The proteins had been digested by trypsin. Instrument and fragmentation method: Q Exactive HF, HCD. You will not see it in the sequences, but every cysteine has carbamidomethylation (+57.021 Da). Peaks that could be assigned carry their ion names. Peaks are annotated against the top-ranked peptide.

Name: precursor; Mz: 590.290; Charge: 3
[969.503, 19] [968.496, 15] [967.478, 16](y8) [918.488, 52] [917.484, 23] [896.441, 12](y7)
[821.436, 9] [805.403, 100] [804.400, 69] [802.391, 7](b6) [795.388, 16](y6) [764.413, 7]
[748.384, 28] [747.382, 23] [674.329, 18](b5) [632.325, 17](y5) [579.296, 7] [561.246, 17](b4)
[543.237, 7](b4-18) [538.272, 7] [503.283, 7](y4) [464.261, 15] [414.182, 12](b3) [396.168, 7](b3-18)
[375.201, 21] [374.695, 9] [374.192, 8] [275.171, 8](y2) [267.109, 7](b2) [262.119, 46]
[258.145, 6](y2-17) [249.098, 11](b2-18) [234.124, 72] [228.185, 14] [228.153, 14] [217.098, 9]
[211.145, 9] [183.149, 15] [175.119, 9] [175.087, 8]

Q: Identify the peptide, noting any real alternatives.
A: EHFFLQATYEEVQK (99%)
Probable second peptide in the scan: NFIGPADAAFR (2+, m/z 589.80): y1 175.119, b2 262.119, b3 375.201, y4 464.261, y7 747.382, y8 804.400, y9 917.484